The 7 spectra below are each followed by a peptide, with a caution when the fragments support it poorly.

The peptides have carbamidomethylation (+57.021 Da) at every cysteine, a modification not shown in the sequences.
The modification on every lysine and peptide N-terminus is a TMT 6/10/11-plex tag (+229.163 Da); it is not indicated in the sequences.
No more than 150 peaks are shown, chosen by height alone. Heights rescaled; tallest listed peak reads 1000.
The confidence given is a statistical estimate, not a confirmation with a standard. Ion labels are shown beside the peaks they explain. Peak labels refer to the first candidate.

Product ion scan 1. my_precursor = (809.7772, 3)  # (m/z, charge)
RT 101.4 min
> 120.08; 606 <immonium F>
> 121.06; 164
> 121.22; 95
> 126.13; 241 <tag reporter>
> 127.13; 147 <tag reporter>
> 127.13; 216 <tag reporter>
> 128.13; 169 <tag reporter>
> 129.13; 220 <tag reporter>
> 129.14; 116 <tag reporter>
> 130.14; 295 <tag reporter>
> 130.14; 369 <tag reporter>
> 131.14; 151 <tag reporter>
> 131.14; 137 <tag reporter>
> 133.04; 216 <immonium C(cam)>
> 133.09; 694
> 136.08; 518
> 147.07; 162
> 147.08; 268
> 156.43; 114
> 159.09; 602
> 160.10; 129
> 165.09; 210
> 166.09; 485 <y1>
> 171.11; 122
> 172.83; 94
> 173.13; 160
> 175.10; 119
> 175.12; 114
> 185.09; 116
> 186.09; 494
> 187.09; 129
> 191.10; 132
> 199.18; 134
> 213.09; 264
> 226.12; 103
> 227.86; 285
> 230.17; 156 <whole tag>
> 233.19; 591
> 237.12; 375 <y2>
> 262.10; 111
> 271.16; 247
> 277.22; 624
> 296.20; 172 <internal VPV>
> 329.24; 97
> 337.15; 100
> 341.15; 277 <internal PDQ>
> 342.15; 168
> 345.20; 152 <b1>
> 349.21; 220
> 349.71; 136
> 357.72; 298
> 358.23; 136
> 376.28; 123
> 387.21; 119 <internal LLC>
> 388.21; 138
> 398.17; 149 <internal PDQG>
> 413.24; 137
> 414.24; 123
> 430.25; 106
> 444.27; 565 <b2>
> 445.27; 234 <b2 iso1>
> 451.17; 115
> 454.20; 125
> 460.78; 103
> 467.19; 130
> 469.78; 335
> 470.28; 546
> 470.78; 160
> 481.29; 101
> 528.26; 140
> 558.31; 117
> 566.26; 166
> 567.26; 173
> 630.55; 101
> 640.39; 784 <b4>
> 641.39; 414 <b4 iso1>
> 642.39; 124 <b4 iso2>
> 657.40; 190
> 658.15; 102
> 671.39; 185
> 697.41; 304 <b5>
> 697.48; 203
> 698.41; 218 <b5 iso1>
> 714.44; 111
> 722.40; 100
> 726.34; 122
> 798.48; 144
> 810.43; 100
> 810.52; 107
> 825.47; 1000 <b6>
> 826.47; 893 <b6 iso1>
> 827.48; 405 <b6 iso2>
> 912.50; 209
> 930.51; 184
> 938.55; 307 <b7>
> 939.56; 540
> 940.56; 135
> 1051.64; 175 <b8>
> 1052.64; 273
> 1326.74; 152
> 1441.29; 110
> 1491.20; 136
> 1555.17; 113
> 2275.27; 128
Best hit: DVPVGQLLCIIVPDQGSVAAF - 90%
Modified residues: only the fixed ones
Formula: C107[13C]4H180N25[15N]O32S
Calculated monoisotopic mass: 2426.3082 Da
Share of listed intensity explained: 42%
Protein: dihydrolipoyllysine-residue acetyltransferase (Dlat, Q9VM14)
Neutral mass: 2426.310 Da
Cleavage: one end was not made by the enzyme
Stretches of unproven order: P3-V4, C9-A19

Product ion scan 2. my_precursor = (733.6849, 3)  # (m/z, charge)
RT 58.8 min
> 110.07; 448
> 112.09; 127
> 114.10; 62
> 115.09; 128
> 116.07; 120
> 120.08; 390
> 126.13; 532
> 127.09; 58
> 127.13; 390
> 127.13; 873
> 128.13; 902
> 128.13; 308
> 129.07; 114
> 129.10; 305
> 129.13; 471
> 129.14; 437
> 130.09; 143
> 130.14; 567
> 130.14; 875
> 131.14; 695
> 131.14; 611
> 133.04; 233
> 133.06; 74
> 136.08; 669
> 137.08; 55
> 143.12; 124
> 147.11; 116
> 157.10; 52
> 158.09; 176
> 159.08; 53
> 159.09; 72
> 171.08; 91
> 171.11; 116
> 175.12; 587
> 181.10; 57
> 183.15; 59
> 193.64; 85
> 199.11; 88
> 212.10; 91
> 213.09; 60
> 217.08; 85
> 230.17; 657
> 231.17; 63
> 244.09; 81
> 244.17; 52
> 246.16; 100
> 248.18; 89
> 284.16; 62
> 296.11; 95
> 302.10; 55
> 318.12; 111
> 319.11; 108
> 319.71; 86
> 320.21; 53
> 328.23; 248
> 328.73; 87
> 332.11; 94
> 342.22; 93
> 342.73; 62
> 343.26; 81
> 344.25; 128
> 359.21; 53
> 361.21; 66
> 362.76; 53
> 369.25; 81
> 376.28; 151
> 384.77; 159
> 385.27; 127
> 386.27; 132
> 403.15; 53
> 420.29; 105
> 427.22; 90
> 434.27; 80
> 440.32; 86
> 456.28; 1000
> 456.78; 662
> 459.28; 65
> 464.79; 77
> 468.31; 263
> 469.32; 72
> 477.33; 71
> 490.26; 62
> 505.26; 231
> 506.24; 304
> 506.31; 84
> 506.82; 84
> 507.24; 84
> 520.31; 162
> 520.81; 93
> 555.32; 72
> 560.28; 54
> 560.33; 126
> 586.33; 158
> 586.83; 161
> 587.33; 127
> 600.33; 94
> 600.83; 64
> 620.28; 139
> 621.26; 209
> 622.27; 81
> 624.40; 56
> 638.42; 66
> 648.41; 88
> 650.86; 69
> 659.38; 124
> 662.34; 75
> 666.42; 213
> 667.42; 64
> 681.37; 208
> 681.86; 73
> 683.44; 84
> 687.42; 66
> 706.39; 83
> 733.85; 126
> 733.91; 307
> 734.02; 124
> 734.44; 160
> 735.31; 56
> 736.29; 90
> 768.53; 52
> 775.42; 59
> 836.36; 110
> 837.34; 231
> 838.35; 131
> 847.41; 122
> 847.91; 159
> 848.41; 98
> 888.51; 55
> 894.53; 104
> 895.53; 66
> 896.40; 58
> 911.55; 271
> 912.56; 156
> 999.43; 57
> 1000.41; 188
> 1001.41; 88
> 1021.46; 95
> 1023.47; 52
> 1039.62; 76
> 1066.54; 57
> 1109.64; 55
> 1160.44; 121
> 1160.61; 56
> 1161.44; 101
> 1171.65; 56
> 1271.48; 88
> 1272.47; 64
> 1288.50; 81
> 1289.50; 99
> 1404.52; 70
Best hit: not identified
Neutral mass: 2198.033 Da

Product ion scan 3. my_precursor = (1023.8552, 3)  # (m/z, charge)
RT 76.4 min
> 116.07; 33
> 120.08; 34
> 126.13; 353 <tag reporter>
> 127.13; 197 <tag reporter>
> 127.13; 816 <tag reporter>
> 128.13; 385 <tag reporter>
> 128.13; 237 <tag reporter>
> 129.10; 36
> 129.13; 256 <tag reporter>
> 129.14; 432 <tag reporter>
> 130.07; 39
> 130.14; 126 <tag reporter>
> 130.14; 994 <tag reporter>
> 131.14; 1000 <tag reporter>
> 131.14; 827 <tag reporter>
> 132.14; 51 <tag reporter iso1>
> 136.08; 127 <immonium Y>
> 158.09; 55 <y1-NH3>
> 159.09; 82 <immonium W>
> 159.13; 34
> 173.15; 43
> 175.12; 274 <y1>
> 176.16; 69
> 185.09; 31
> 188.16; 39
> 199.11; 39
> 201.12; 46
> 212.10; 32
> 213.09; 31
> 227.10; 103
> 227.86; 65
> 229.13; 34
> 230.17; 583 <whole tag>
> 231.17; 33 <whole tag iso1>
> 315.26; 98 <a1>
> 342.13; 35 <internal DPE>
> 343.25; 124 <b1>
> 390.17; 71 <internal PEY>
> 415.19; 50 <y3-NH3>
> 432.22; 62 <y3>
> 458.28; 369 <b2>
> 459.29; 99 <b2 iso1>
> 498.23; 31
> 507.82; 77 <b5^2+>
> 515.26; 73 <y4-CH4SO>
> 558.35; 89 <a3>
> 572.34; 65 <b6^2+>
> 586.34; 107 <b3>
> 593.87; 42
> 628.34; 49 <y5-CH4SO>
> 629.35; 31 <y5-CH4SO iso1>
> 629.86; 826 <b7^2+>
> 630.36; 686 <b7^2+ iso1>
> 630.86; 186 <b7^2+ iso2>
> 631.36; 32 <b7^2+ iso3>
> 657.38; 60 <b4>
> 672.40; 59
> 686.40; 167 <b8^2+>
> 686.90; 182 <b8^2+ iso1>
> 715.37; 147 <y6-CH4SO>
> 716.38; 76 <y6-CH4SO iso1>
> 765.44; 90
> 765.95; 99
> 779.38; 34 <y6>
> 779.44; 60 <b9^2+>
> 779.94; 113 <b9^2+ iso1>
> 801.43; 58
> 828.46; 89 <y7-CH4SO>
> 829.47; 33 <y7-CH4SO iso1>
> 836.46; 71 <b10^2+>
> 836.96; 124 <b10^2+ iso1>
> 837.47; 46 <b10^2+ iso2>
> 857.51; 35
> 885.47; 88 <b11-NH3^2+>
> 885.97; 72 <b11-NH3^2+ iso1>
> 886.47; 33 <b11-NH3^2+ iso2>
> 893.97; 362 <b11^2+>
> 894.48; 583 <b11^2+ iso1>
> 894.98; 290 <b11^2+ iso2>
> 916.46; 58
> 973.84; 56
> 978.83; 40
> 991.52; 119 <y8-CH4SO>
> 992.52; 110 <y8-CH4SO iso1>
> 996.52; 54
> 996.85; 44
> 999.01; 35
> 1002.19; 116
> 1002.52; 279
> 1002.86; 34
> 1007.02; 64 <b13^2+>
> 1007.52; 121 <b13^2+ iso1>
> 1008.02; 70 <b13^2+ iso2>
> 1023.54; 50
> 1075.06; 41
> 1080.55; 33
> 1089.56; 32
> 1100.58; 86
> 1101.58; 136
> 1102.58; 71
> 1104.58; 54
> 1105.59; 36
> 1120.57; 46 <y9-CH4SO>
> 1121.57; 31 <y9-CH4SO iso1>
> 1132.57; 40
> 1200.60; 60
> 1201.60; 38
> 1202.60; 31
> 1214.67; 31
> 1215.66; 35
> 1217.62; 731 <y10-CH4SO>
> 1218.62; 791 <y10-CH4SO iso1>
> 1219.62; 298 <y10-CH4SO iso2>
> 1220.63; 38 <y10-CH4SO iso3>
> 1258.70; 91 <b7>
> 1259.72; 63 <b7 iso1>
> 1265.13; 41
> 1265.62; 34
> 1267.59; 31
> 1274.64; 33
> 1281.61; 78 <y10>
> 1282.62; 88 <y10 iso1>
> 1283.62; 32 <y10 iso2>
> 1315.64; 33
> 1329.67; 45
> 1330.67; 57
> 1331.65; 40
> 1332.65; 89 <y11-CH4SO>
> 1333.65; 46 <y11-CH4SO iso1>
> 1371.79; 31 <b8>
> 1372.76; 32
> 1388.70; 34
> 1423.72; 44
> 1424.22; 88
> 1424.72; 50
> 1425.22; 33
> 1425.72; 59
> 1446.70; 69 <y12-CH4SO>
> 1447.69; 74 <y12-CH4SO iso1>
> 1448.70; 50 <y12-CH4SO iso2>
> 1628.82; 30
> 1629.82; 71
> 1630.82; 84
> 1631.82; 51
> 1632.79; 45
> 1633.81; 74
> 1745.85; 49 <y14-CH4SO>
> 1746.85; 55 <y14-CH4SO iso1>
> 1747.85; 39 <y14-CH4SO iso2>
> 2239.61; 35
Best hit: IDQAKEDLWNDPEYLSLM(+15.99)QER selected as M+2 - 99%
Modified residues: oxidation on M18
Formula: C129[13C]8H213N31[15N]2O44S
Calculated monoisotopic mass: 3066.5374 Da
Share of listed intensity explained: 81%
Protein: Protein NipSnap (Nipsnap, Q9VXK0)
Neutral mass: 3068.544 Da (M+2 peak)
Stretches of unproven order: P12-E13, Y14-L15, S16-M18, Q19-E20

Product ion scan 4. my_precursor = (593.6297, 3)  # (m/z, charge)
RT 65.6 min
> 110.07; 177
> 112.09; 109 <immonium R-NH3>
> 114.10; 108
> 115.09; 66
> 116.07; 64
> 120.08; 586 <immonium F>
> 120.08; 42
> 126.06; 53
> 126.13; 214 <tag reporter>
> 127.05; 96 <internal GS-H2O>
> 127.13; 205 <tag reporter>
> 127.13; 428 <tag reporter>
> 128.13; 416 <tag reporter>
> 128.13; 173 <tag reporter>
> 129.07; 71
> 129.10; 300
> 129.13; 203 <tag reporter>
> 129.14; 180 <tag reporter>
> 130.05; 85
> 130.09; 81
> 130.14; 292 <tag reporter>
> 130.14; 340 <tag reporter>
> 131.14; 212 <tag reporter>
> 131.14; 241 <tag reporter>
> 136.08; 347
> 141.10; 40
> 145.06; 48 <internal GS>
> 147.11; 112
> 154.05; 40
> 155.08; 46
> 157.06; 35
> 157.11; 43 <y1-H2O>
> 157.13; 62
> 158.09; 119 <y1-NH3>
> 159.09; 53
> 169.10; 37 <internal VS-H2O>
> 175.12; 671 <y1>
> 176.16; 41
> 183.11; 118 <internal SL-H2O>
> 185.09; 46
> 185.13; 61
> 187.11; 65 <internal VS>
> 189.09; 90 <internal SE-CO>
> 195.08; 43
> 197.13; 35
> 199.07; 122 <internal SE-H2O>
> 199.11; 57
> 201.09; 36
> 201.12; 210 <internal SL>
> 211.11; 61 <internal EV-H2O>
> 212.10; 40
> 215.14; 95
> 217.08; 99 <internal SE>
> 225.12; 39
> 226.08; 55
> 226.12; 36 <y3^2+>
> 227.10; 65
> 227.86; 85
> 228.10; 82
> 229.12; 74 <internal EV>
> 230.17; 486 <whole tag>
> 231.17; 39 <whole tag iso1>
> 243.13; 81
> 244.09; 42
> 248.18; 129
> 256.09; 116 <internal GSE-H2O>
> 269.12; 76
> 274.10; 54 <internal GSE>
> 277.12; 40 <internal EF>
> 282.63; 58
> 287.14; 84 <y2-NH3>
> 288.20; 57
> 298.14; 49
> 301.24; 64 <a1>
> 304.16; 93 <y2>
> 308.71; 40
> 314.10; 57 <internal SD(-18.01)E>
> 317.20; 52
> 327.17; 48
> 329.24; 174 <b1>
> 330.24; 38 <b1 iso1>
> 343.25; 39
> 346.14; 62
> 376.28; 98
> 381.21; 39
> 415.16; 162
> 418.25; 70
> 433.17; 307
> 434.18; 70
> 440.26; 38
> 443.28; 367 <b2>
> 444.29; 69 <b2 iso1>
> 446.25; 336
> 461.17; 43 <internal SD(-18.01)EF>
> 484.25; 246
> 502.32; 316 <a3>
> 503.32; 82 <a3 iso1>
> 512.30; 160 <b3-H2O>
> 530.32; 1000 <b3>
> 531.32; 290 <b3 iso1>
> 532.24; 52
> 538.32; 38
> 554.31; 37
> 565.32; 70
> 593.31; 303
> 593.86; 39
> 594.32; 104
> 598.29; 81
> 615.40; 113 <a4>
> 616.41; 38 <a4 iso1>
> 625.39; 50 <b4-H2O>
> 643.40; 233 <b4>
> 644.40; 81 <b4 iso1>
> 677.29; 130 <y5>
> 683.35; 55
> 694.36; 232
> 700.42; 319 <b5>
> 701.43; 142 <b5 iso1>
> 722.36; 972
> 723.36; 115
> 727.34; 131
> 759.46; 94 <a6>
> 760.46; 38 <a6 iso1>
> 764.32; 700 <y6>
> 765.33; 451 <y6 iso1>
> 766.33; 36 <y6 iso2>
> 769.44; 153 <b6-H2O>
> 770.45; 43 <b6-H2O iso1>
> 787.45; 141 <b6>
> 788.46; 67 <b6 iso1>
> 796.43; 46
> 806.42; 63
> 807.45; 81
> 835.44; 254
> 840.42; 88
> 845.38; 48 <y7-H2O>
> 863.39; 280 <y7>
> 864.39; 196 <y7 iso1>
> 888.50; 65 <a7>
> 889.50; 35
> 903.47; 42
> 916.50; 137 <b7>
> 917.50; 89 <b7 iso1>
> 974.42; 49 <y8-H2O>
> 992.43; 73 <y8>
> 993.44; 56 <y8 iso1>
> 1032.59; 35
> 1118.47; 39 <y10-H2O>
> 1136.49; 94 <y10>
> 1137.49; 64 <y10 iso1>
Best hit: VNSLGSEVSD(-18.01)EFER - 75%; or VNSLGSEVSDE(-18.01)FER - 10%; or other - 15%
Positional isomers that this scan does not fully resolve.
Protein: Trifunctional enzyme subunit alpha, mitochondrial (Mtpalpha, Q9V397)
Neutral mass: 1777.867 Da

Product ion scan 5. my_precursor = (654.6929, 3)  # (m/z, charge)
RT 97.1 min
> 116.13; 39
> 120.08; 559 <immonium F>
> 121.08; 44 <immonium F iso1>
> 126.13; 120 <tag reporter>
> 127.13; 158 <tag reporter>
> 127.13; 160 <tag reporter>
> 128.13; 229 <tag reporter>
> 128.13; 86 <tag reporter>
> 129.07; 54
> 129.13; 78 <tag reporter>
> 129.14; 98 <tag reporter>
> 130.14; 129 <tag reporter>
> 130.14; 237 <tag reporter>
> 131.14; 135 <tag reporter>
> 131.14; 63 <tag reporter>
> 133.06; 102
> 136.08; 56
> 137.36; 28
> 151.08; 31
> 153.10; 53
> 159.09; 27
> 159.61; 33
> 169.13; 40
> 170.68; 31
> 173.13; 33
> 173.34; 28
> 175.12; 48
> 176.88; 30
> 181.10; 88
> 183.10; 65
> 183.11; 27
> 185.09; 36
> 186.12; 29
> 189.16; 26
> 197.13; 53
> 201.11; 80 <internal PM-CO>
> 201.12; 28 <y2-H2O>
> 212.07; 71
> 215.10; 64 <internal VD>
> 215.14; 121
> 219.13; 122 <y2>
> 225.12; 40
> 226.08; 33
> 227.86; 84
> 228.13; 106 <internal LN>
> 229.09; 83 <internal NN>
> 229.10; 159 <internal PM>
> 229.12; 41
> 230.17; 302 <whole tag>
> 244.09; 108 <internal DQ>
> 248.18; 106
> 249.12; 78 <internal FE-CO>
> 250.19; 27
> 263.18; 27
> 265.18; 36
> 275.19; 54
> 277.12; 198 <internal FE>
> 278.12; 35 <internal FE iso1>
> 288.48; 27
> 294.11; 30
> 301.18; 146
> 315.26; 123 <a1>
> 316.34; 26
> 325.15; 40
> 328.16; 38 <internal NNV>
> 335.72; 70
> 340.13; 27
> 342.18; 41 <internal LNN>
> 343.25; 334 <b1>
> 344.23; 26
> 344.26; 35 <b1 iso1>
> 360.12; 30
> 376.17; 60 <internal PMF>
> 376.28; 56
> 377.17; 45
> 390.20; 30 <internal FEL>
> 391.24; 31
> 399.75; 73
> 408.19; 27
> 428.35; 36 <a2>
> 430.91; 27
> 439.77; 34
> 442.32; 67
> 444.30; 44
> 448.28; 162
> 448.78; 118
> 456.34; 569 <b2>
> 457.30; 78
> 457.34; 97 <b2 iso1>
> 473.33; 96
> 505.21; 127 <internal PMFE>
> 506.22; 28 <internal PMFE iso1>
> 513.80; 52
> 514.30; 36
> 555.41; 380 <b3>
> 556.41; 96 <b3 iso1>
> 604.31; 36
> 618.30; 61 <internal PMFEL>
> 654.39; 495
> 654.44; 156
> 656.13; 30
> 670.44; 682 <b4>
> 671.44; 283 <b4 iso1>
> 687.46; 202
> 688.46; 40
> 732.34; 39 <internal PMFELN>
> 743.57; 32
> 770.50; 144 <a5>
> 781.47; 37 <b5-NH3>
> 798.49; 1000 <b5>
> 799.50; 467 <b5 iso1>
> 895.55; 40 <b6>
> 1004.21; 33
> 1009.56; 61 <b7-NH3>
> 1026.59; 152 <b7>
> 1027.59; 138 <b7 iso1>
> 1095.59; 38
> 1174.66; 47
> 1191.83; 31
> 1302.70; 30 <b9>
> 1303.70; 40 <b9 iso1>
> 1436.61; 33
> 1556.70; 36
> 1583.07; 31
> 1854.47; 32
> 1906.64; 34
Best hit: LIVDQPMFELNNVLS selected as M+1 - 99%
Modified residues: only the fixed ones
Formula: C86[13C]4H146N19[15N]O26S
Calculated monoisotopic mass: 1960.0542 Da
Share of listed intensity explained: 67%
Protein: FAD-dependent oxidoreductase domain-containing protein 1 homolog (l(2)37Bb, Q9VJ10)
Neutral mass: 1961.057 Da (M+1 peak)
Stretches of unproven order: F8-E9, L10-V13, L14-S15

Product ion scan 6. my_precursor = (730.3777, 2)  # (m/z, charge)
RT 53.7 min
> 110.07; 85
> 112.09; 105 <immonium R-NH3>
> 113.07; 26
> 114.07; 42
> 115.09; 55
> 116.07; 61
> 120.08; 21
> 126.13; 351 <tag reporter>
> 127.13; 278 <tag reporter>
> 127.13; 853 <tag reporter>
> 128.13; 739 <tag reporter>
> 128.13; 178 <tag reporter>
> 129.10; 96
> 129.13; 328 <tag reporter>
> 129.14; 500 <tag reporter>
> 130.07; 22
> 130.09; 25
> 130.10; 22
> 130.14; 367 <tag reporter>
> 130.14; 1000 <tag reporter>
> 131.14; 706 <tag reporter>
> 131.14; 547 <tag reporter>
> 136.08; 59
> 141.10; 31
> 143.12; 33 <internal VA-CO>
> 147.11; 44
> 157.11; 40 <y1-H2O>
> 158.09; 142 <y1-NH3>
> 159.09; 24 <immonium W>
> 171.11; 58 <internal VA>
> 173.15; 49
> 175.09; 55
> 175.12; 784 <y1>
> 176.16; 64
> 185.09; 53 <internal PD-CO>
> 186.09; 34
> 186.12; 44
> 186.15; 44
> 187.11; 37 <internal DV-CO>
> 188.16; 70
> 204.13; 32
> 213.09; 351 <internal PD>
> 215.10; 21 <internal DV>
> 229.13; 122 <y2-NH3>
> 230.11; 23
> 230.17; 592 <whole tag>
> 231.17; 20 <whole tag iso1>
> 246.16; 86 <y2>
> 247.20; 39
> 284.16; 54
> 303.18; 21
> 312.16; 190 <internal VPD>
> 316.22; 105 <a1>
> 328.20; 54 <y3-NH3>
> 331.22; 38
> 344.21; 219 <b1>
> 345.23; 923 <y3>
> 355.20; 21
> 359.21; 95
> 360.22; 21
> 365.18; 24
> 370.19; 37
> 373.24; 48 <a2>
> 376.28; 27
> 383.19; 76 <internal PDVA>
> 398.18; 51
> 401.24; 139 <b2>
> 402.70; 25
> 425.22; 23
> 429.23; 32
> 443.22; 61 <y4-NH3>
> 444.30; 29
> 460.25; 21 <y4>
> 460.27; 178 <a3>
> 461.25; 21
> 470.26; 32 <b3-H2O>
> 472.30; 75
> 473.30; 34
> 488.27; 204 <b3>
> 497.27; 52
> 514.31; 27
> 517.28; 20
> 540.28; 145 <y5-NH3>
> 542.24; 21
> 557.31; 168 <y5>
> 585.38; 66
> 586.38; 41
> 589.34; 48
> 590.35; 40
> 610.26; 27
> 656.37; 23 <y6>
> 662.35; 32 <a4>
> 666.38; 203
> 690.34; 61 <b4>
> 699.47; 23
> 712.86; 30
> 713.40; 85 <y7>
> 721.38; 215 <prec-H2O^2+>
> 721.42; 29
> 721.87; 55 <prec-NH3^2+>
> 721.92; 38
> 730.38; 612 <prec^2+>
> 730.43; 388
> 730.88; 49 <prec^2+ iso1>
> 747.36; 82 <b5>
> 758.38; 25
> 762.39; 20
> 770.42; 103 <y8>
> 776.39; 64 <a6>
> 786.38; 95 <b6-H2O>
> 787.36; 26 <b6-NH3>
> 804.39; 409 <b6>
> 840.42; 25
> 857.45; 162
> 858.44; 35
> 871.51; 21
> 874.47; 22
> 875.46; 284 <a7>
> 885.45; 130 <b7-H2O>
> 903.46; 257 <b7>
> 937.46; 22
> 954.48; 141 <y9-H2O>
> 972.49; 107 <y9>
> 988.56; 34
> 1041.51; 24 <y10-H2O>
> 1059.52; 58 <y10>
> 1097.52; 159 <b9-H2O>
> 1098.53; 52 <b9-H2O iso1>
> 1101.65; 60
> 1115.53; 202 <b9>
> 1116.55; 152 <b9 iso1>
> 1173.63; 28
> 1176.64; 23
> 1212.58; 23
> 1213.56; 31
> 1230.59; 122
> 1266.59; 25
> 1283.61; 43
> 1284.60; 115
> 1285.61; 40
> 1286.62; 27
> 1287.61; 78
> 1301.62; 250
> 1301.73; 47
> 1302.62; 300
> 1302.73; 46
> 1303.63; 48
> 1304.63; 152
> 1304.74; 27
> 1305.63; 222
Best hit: NGSW(+15.99)GGVPDVAR - 90%
Modified residues: oxidation on W4
Formula: C60[13C]4H99N18[15N]O20
Calculated monoisotopic mass: 1458.7418 Da
Share of listed intensity explained: 75%
Protein: Aconitate hydratase, mitochondrial (mAcon1, Q9VIE8)
Neutral mass: 1458.741 Da
Stretches of unproven order: none

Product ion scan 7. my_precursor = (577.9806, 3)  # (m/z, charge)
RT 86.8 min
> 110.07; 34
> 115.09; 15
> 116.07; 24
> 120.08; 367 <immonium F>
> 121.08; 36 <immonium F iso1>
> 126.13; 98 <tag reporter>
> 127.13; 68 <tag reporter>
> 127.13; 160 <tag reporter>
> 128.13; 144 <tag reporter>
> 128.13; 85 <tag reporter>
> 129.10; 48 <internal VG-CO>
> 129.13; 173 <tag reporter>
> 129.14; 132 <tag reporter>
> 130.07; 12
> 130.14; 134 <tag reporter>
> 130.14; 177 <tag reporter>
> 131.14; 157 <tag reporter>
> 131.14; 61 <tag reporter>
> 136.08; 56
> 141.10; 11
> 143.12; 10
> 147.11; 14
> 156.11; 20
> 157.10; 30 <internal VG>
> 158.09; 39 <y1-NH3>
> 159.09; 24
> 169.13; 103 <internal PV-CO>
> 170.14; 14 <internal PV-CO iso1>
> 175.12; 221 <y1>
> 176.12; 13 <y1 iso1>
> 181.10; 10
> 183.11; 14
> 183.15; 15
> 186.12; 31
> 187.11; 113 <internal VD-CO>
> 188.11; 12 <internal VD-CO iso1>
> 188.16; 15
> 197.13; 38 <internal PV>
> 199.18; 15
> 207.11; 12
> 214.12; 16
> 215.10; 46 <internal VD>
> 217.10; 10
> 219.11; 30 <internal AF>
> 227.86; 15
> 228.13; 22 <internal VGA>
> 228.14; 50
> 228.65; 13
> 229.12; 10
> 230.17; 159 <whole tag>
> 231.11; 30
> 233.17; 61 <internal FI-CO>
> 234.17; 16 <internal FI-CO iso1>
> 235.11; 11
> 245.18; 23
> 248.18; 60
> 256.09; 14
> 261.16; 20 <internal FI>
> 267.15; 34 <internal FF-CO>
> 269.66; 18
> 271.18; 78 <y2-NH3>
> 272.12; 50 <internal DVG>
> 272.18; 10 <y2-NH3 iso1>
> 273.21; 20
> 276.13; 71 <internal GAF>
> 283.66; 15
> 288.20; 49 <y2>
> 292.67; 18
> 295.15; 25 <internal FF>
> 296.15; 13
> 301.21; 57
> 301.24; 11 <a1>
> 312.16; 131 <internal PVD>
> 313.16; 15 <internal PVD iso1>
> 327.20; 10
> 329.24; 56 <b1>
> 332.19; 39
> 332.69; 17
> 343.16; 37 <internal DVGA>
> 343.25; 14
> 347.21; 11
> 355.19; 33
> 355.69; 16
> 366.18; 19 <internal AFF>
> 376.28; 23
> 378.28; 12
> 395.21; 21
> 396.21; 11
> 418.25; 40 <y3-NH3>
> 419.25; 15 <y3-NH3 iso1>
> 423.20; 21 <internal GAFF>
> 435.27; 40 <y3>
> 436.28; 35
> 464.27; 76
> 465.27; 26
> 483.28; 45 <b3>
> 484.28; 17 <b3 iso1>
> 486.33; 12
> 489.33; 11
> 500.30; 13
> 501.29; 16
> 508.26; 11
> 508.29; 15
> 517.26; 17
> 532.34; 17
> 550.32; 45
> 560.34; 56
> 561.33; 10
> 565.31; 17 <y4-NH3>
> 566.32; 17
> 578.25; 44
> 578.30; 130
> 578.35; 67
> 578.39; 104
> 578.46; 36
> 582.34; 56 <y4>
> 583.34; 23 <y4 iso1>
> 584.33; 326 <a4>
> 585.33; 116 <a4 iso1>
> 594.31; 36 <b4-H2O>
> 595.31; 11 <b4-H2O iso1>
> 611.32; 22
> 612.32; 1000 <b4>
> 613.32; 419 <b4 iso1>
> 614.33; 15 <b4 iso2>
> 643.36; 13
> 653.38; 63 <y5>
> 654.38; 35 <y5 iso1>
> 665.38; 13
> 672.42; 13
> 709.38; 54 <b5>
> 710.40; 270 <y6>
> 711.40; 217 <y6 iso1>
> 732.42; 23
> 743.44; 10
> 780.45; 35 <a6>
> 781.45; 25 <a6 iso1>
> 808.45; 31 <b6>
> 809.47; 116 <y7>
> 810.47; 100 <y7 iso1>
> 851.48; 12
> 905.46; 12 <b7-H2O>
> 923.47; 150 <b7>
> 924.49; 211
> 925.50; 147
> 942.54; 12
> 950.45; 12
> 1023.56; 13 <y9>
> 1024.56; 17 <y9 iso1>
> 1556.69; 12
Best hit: VN(-17.03)GEPVDVGAFFIR - 70%; or other - 30%
Neutral mass: 1730.920 Da

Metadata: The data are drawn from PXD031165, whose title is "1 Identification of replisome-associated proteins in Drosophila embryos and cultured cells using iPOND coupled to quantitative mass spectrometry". organism=Drosophila melanogaster. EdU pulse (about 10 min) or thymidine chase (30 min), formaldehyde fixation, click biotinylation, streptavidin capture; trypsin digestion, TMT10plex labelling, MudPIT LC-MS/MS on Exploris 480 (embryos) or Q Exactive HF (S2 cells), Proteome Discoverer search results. Sample details: extract: iPOND streptavidin pull-down of EdU-labelled nascent chromatin; multiplexed conditions: EdU pulse and thymidine chase replicates. Enzymatic digestion was performed using trypsin. Fragmented by HCD.